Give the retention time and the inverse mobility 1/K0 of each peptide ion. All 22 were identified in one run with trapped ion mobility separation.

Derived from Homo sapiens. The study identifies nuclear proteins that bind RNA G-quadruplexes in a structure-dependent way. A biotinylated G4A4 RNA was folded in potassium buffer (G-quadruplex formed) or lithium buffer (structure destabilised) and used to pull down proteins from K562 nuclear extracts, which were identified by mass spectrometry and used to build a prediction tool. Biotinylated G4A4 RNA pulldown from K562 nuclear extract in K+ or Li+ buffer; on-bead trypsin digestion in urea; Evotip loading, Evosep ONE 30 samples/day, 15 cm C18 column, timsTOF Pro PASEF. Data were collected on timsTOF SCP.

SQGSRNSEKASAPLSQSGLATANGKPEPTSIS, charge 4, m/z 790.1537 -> 1/K0 1.051, RT 17.1 min
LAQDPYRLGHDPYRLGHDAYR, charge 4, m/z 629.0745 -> 1/K0 0.905, RT 18.5 min
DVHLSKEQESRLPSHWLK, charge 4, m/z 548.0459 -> 1/K0 0.794, RT 19.8 min
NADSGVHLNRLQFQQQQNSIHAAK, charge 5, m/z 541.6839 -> 1/K0 0.862, RT 17.8 min
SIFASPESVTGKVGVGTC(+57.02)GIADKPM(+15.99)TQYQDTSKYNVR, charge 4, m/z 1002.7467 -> 1/K0 1.081, RT 24.7 min
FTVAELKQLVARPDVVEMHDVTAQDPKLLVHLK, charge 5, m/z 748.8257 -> 1/K0 1.032, RT 34.3 min
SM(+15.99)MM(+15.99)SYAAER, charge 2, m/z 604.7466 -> 1/K0 0.885, RT 13.4 min
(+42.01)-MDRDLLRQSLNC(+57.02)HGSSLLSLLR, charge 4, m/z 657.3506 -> 1/K0 0.893, RT 40.0 min
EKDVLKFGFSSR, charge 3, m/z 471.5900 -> 1/K0 0.781, RT 21.6 min
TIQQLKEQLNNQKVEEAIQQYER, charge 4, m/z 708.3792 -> 1/K0 0.931, RT 30.5 min
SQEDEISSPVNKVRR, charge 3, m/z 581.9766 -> 1/K0 0.827, RT 13.6 min
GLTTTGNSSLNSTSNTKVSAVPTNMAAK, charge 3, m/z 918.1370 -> 1/K0 1.004, RT 19.0 min
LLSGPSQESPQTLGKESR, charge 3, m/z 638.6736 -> 1/K0 0.862, RT 16.5 min
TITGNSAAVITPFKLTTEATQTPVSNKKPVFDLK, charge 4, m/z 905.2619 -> 1/K0 1.105, RT 30.6 min
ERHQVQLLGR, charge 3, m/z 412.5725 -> 1/K0 0.768, RT 12.8 min
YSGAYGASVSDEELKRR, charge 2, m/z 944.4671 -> 1/K0 1.199, RT 15.9 min
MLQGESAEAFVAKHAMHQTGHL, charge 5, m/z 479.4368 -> 1/K0 0.787, RT 24.1 min
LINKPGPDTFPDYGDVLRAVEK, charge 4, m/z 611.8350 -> 1/K0 0.887, RT 33.1 min
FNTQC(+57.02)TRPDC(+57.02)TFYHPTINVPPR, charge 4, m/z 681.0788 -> 1/K0 0.929, RT 22.6 min
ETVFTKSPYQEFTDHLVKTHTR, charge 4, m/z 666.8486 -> 1/K0 0.891, RT 25.7 min
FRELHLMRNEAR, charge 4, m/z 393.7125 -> 1/K0 0.735, RT 14.9 min
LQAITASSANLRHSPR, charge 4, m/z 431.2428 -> 1/K0 0.752, RT 14.6 min